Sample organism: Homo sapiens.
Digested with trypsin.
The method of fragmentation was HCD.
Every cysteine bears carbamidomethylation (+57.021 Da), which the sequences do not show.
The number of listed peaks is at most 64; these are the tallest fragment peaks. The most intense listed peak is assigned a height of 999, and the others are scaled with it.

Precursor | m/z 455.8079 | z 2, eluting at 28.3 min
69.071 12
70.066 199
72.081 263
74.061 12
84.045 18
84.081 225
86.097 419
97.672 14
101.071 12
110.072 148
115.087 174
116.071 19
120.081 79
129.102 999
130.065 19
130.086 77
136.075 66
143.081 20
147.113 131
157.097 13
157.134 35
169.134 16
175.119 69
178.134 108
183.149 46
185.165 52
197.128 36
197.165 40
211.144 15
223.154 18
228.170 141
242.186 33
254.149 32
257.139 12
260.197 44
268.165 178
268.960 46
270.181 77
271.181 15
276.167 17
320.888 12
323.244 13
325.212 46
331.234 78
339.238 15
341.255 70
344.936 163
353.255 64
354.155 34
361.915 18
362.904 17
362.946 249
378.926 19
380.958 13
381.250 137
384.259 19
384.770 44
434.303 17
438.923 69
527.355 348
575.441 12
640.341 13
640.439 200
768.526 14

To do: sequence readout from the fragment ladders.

The neutral mass of the precursor (m/z 455.8079, 2+) is 909.601 Da.

Reading the y ions from the C-terminus, with water plus a proton (19.018) as the start:
y1 147.113: +128.095 = K
y2 260.197: +113.084 = L/I
y3 331.234: +71.037 = A
y5 527.355: +196.121 = possibly P + V
y6 640.439: +113.084 = L/I
y7 768.526: +128.087 = K
Delta (MH+ - last y): 142.08 = a mass that would fit A + A

With a proton (1.007) as the starting point, the b ladder from the N-terminus reads:
b ion 143.081: +142.074 = a mass that would fit A + A
b ion 384.259: +241.178 = possibly K + L/I

The steps fix <142.074>KL<196.121>ALK, where a mass stands for residues that they leave open. L stands for leucine or isoleucine, which have the same mass.

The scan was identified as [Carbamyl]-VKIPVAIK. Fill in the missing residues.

The gap of 142.074 is [Carbamyl]-V, calculated 142.074.
The gap of 196.121 is PV, calculated 196.121.
Total: 909.601 Da calculated, 909.601 Da from the precursor.

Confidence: near certain
Fragment annotation: 147.113 y1; 260.197 y2; 331.234 y3; 527.355 y5; 640.439 y6; 768.526 y7; 384.770 y7++; 143.081 b1; 384.259 b3; 129.102 y1-H2O; 130.086 y1-NH3; 242.186 y2-H2O; 254.149 b2-NH3; 115.087 a1; 268.165 int. PVA; 339.238 int. KIP; 381.250 int. IPVA; 70.066 imm. P; 72.081 imm. V; 84.081 imm. K-NH3; 86.097 imm. L/I